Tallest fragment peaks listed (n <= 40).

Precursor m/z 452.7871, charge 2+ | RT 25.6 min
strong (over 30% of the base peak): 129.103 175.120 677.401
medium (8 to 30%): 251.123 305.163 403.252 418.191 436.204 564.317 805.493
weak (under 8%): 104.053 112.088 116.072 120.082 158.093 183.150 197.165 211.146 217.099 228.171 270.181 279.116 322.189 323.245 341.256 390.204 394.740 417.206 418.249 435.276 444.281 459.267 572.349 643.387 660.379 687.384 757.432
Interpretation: VKLEFLR
Confidence in the match: strong
PTMs: none
Monoisotopic mass: 903.5542 Da
Mass error: +6.0 ppm
Matched intensity: 60%
Backbone bonds with an ion: 5 of 6
Assignments:
175.120 y1+ +R
435.276 y3+ +FL
564.317 y4+ +E
677.401 y5+ +L
805.493 y6+ +K
403.252 y6++
228.171 b2+ +VK
341.256 b3+ +L
158.093 y1-NH3+
418.249 y3-NH3+
660.379 y5-NH3+
394.740 y6-NH3++
211.146 b2-NH3+
323.245 b3-H2O+
390.204 int LEF
112.088 immonium R-NH3
120.082 immonium F

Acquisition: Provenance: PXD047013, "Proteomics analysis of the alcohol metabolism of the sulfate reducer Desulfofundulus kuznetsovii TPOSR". Source organism: Desulfofundulus sp. TPOSR. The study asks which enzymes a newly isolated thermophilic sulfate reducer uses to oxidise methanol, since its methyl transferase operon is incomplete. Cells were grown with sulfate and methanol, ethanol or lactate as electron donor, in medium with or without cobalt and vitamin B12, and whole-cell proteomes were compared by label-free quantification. Recorded for this sample: strain: TPOSR (DSM 110707); genome: GCF_011393055.1; material: cells; treatment: lactate (20 mM) as electron donor; time: mid-exponential phase. Digest: trypsin. For these measurements the instrument was Orbitrap Exploris 480 and fragmentation was done by HCD.